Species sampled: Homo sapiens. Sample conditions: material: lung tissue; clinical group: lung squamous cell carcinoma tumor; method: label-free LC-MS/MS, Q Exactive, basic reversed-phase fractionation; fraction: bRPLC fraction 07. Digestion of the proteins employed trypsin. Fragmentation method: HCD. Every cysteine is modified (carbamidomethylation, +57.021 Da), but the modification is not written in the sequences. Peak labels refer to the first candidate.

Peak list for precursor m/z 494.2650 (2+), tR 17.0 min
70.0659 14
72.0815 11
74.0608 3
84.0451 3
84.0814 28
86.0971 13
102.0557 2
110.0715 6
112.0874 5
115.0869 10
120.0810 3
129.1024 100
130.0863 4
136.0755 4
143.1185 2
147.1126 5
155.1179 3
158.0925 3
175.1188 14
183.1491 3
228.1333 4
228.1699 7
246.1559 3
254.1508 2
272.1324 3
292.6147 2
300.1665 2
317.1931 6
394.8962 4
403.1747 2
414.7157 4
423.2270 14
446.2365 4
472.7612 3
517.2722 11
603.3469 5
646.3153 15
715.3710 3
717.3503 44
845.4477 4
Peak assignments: [(175.1188, "y1+"), (246.1559, "y2+"), (317.1931, "y3+"), (446.2365, "y4+"), (517.2722, "y5+"), (646.3153, "y6+"), (717.3503, "y7+"), (845.4477, "y8+"), (423.2270, "y8++"), (158.0925, "y1-NH3+"), (300.1665, "y3-NH3+"), (414.7157, "y8-NH3++"), (254.1508, "b2-NH3+"), (115.0869, "a1+"), (72.0815, "imm(V)"), (84.0451, "imm(E-H2O)"), (84.0814, "imm(K-NH3)"), (102.0557, "imm(E)"), (112.0874, "imm(R-NH3)")]
Likeliest peptide: (+43.01)-VKAEAEAAR (prob. 99%)
Modified residues: carbamylation on the N-terminus | Formula: C40H70N14O15 | Mass error: +1.0 ppm | Protein's organism: Homo sapiens